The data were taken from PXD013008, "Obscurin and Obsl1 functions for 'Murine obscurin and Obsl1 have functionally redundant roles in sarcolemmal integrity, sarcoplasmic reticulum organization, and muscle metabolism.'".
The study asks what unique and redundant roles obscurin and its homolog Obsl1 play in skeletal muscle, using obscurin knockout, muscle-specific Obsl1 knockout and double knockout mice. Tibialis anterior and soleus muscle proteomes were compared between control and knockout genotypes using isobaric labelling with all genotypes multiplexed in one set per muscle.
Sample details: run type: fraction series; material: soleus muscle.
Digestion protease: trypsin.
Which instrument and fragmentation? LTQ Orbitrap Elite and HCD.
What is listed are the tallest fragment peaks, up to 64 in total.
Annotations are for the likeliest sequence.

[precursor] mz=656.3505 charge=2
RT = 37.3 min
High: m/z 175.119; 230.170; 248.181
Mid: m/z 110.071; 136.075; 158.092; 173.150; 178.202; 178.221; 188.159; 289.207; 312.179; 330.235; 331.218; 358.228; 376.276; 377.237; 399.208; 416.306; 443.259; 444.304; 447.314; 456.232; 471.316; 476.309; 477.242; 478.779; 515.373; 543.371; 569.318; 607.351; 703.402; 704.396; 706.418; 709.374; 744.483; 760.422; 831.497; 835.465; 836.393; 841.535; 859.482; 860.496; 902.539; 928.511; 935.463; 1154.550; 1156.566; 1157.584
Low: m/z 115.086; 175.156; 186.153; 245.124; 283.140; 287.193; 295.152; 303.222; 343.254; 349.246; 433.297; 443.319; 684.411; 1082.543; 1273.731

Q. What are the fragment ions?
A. y1 +R (175.119) | y5 (477.242) | y8 +MVE (836.393) | y9 +V (935.463) | b1 +(tmt)-F (377.237) | b2 +V (476.309) | b3 +M (607.351) | b4 +V (706.418) | b5 +E (835.465) | y1-NH3 (158.092) | y2-NH3 (245.124) | a1 (349.246) | cleaved tag (230.170)

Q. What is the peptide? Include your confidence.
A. (tmt)-FVMVESGASR
Conf.: 99%

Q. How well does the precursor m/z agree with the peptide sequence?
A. The theoretical m/z is 656.3501, which gives an error of +0.7 ppm.

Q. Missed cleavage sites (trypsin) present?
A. Missed cleavages: none.